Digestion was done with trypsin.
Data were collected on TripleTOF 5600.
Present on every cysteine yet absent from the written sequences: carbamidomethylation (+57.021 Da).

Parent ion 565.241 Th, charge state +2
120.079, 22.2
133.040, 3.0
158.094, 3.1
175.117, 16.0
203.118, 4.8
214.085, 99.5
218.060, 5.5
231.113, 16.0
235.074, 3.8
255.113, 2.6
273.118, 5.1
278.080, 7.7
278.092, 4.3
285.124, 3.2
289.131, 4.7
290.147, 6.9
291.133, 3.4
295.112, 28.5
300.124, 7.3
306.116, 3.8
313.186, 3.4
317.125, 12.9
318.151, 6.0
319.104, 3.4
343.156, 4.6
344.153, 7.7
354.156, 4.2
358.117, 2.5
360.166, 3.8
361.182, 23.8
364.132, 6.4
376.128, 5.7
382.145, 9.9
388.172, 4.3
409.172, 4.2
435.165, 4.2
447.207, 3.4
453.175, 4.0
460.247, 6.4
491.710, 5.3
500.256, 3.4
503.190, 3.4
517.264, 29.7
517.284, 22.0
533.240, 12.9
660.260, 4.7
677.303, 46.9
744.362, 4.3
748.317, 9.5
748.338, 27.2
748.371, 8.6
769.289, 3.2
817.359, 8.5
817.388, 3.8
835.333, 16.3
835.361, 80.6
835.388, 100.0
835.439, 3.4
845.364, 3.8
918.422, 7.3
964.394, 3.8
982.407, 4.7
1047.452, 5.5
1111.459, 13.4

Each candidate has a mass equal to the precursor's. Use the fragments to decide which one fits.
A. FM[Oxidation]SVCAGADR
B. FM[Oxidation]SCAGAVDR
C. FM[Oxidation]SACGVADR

FM[Oxidation]SACGVADR, option C. In terms of matched b and y ions, the counts are 10 for A, 10 for B and 14 for C.

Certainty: firm
Marked peaks: 120.079 = imm F, 158.094 = y1-NH3, 175.117 = y1, 218.060 = internal CG, 231.113 = b2-CH4SO, 235.074 = internal M[Oxidation]S, 273.118 = y2-NH3, 290.147 = y2, 295.112 = b2, 317.125 = internal CGV, 319.104 = internal SAC, 344.153 = y3-NH3, 361.182 = y3, 364.132 = b3-H2O, 376.128 = internal SACG, 382.145 = b3, 435.165 = b4-H2O, 453.175 = b4, 460.247 = y4, 491.710 = y9^2, 500.256 = y5-NH3, 517.264 = y5, 533.240 = prec-CH4SO^2, 677.303 = y6, 748.338 = y7, 769.289 = b7, 817.359 = y8-H2O, 835.361 = y8, 964.394 = y9-H2O, 982.407 = y9